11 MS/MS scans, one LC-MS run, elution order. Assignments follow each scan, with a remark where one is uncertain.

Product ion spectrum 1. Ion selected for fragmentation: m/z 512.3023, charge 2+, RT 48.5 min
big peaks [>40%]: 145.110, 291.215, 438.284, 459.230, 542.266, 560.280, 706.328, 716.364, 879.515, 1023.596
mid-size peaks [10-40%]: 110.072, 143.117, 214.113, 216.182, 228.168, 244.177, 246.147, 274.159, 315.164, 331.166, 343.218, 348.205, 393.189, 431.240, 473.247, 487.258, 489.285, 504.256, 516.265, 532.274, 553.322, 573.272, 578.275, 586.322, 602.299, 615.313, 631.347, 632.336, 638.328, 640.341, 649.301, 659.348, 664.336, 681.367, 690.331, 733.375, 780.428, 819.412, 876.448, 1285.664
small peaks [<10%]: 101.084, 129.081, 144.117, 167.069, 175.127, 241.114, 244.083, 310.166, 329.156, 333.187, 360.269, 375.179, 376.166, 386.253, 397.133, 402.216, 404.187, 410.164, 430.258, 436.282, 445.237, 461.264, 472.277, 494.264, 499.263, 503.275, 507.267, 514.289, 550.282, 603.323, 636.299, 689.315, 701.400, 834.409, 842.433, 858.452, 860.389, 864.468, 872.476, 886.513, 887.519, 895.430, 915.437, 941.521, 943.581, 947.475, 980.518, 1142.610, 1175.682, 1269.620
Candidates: not identified

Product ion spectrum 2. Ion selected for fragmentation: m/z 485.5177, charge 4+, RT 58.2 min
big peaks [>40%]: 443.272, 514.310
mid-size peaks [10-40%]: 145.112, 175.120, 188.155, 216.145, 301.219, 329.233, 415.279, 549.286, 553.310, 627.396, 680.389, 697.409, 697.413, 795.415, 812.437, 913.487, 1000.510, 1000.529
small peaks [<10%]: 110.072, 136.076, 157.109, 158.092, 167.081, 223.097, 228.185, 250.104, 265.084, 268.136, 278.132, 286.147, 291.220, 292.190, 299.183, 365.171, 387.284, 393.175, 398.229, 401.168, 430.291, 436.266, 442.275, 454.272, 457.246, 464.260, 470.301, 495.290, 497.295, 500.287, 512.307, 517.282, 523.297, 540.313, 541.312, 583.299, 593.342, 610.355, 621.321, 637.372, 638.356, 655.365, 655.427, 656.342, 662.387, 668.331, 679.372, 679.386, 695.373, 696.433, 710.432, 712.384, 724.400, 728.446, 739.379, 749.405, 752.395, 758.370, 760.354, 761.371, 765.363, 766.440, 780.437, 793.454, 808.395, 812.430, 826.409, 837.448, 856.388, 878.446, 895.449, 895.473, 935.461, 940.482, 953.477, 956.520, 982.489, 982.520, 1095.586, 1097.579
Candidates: none found

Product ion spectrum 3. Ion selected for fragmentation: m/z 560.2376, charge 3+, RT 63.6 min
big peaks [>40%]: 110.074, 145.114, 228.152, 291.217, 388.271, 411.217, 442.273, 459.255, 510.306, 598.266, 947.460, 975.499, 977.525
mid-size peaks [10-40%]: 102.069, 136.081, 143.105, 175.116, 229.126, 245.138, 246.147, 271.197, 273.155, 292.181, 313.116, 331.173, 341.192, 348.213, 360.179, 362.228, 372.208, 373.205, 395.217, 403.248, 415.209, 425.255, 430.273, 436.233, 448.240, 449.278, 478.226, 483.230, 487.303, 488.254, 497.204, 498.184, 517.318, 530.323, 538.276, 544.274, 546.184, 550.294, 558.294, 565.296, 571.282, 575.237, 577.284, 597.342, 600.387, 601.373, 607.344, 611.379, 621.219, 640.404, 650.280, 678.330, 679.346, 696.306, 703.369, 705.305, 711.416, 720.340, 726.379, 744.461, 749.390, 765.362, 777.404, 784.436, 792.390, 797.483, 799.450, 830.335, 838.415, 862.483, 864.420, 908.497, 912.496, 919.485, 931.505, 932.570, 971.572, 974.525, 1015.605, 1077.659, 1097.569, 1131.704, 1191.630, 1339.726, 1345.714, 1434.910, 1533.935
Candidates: unknown

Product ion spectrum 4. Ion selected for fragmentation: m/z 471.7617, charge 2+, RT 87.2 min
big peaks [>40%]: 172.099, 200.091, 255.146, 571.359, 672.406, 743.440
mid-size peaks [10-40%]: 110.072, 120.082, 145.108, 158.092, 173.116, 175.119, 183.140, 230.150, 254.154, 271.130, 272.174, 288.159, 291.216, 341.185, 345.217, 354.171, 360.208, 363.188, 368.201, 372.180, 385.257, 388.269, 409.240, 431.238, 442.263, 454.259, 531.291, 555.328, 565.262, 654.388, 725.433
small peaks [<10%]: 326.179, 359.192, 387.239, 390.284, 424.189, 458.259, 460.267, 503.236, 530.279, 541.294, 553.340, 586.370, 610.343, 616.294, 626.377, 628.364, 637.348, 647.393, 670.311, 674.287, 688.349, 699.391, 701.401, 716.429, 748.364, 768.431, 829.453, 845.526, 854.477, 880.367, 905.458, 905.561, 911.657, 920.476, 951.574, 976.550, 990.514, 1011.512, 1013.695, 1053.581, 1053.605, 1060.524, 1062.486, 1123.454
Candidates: no reliable match

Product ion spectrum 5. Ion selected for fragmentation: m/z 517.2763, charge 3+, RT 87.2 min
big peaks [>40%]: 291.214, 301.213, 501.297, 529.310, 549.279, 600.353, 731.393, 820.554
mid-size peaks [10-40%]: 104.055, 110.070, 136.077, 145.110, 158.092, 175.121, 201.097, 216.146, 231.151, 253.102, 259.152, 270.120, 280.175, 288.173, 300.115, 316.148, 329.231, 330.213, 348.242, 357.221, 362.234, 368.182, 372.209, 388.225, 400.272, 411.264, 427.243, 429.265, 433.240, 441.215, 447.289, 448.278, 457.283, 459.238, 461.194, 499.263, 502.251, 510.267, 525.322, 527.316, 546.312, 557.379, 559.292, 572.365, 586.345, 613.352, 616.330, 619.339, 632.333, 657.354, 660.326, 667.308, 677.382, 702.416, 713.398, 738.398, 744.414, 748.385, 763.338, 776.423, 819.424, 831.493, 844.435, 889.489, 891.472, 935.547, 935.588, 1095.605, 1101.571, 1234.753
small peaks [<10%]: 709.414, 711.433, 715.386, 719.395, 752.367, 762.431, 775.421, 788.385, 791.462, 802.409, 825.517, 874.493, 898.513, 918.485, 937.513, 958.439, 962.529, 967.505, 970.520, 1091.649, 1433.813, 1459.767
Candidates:
  (+144.10)-ALAEAMAAQGMSVR	95%
Elemental formula: C61[13C]3H112N19[15N]O20S2
Marked peaks: [(104.055, "imm M"), (145.110, "intact tag"), (158.092, "y1-NH3"), (175.121, "y1"), (216.146, "b1"), (329.231, "b2"), (400.272, "b3"), (502.251, "y10-H2O 2+"), (529.310, "b4"), (549.279, "y5"), (600.353, "b5"), (660.326, "y6-NH3"), (731.393, "b6"), (748.385, "y7"), (802.409, "y8-NH3"), (819.424, "y8")]

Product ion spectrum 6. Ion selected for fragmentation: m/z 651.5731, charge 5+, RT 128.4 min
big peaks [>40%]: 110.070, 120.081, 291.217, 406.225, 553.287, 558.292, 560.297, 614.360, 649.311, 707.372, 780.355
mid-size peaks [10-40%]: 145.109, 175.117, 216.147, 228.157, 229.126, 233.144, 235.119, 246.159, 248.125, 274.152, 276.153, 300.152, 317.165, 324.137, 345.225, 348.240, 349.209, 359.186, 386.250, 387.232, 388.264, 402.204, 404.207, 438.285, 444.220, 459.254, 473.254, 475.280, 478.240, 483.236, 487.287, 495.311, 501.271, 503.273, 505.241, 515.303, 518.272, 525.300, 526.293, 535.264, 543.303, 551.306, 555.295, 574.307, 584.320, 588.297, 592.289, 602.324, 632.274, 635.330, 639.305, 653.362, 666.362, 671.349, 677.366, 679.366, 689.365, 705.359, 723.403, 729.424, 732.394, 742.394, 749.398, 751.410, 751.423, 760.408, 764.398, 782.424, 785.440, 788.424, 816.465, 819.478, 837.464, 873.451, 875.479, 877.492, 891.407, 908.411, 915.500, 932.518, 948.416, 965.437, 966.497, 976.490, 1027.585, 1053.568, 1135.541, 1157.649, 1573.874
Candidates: unassigned

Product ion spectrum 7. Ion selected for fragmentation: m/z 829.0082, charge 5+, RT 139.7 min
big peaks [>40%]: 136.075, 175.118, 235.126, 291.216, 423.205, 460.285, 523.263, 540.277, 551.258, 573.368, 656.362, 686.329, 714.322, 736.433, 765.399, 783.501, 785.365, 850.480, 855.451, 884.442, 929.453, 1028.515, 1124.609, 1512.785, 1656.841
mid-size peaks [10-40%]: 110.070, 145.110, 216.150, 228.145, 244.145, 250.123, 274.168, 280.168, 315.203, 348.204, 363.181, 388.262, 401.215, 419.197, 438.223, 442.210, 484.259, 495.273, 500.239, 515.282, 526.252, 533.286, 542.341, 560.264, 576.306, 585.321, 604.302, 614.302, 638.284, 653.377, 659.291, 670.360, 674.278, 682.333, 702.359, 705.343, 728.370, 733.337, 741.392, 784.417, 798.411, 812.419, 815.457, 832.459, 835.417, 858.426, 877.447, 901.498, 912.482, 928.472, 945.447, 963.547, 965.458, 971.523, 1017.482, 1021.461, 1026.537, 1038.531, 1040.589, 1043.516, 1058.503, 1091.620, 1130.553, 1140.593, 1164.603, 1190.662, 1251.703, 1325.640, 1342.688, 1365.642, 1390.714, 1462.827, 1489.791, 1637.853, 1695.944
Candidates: none found

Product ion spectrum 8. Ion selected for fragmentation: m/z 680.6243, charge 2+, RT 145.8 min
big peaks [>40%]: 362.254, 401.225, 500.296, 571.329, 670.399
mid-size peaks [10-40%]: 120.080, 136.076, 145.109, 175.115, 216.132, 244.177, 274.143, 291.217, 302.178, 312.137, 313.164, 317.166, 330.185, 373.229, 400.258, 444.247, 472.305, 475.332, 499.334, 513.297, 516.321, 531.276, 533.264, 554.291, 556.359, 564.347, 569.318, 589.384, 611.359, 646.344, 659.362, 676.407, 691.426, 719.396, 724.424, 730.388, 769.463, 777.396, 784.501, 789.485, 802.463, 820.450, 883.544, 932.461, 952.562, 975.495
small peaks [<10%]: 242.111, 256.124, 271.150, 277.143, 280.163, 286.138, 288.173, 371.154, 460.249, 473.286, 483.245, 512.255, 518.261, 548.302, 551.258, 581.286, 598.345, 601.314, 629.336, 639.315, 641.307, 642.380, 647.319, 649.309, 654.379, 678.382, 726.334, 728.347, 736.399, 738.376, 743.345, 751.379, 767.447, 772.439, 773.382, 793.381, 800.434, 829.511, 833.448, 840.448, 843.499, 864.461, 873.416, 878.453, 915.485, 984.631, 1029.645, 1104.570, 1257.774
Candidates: no reliable match
A peptide near this m/z would explain some peaks: (+144.10)-GQAVAVVGGGNTAVEEALYLSNIAK(+144.10) (4+, m/z 680.63): y1 291.217, y2 362.254, b3 401.225, b4 500.296, b5 571.329, b6 670.399, y5 676.407, y7 952.562

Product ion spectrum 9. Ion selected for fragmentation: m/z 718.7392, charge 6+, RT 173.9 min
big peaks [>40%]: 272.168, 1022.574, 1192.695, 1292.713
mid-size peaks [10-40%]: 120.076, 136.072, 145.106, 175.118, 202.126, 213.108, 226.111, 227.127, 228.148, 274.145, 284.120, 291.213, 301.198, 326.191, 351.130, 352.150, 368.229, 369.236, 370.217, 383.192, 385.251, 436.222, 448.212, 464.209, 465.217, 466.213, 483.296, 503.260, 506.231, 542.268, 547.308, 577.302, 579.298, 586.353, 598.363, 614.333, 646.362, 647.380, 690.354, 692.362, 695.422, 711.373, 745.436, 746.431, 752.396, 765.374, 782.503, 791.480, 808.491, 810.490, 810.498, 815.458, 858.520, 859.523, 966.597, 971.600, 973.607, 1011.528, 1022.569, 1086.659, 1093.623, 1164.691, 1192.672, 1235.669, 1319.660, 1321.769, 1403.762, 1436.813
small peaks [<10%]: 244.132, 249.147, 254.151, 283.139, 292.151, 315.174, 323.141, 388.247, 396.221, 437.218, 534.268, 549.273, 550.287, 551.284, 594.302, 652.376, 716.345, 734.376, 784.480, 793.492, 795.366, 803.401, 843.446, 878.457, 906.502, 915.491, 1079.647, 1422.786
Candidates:
  (+144.10)-LAREPVPDAVQTVYGLTAPQGLTFGPEYIIPK(+144.10)PLDPR	60%
  another sequence or form	40%
Marked peaks: [(175.118, "y1"), (272.168, "y2"), (547.308, "b9 2+"), (782.503, "a6"), (810.498, "b6"), (966.597, "y7"), (1022.574, "b8"), (1093.623, "b9"), (1164.691, "a10"), (1192.672, "b10"), (1403.762, "b12-H2O")]
Likely also present: (+144.10)-GC(+45.99)LILVFNPLR (2+, m/z 717.91): b3 464.209, y5 646.362, y6 745.436, y7 858.520, y8 971.600

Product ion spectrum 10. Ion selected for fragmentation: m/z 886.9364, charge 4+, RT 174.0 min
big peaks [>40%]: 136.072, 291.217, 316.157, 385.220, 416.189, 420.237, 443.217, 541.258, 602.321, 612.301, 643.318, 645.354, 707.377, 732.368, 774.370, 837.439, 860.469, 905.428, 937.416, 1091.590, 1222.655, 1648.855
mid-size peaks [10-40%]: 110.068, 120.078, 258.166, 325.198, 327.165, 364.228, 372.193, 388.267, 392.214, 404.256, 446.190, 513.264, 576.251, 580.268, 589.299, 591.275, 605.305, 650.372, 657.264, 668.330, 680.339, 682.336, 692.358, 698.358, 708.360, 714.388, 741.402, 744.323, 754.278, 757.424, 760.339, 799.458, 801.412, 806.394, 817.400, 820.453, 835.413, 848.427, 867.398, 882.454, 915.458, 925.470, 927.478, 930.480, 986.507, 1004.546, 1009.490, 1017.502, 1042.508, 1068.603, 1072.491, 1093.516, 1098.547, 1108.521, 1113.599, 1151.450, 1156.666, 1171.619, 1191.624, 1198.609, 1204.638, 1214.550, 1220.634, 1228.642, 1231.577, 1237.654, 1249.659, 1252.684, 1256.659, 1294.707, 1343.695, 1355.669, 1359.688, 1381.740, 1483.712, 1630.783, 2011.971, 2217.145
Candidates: no reliable match

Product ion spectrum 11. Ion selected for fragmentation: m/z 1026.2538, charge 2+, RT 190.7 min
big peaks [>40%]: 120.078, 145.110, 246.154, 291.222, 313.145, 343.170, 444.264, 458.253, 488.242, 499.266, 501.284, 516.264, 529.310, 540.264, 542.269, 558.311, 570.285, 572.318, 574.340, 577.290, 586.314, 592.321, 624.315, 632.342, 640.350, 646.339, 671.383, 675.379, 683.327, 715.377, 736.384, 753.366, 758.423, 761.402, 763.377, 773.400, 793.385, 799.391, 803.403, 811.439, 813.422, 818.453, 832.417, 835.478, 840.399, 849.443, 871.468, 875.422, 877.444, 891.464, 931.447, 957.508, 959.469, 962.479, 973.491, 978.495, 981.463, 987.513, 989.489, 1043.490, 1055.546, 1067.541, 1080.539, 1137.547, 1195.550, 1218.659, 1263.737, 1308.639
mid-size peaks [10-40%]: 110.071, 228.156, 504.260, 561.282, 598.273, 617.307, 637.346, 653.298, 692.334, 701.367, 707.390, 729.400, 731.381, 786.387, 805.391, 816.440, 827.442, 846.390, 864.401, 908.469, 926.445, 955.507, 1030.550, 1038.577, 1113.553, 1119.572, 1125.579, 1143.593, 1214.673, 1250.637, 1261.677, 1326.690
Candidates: no reliable match

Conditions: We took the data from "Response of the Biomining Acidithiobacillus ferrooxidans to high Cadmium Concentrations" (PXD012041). Sample organism: Acidithiobacillus ferrooxidans ATCC 53993. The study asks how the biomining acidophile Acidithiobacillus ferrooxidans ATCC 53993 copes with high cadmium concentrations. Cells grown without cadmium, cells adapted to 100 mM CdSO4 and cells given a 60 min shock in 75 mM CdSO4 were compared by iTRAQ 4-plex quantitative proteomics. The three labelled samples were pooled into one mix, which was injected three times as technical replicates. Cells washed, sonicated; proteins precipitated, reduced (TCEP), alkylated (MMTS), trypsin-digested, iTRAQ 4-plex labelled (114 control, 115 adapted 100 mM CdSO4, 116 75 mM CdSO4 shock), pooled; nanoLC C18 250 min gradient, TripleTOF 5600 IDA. Sample conditions: strain: ATCC 53993; material: cells; itraq mix: control (114), adapted to 100 mM CdSO4 (115), 60 min shock in 75 mM CdSO4 (116). The protease here was trypsin. Source instrument: TripleTOF 5600.